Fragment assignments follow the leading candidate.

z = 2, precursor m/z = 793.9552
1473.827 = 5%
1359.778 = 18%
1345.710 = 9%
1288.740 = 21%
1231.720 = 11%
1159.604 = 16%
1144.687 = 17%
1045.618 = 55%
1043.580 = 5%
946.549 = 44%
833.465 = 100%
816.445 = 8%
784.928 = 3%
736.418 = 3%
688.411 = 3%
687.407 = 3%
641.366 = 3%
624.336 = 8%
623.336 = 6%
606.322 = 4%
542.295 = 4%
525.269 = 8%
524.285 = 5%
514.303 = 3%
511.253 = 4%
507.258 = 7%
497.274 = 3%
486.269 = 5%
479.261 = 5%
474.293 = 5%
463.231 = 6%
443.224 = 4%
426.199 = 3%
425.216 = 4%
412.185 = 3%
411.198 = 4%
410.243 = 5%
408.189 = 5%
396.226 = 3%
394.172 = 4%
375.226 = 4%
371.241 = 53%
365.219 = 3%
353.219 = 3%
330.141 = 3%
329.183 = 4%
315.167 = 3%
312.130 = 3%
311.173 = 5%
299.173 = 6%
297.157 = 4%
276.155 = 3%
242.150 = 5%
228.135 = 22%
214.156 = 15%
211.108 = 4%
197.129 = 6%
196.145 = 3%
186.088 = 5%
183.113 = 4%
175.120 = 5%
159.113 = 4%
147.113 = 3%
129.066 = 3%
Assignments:
m/z 175.120: y(1) +R
m/z 371.241: y(3) +PV
m/z 486.269: y(4) +D
m/z 736.418: y(6) +LH
m/z 833.465: y(7) +P
m/z 946.549: y(8) +L
m/z 1045.618: y(9) +V
m/z 1144.687: y(10) +V
m/z 1231.720: y(11) +S
m/z 1288.740: y(12) +G
m/z 1359.778: y(13) +A
m/z 1473.827: y(14) +N
m/z 228.135: b(2) +LN
m/z 299.173: b(3) +A
m/z 443.224: b(5) +GS
m/z 542.295: b(6) +V
m/z 641.366: b(7) +V
m/z 816.445: y(7)-NH3
m/z 514.303: y(9)-H2O++
m/z 211.108: b(2)-NH3
m/z 425.216: b(5)-H2O
m/z 426.199: b(5)-NH3
m/z 524.285: b(6)-H2O
m/z 525.269: b(6)-NH3
m/z 624.336: b(7)-NH3
m/z 129.066: internal-AG
m/z 186.088: internal-NA
m/z 197.129: internal-PV
m/z 315.167: internal-AGSV
m/z 330.141: internal-NAGS
m/z 463.231: internal-PLHD
First choice: LNAGSVVLPLHDPVR
P(correct): 99%
Modifications: none | Explained intensity: 74% | Backbone bonds with an ion: 12 of 14 | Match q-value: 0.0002 | Source protein: Linear gramicidin synthase subunit B (lgrB1, A0ABY3YSQ8) | Species: Streptomyces rimosus | Stretches of unproven order: L10-H11, P13-V14

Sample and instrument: Organism(s): Streptomyces rimosus subsp. rimosus. Sample details: material: cells. Proteolysis was carried out with trypsin. Acquired on Q Exactive HF. Where isotope peaks gave a fragment's charge, it was converted to its singly charged m/z.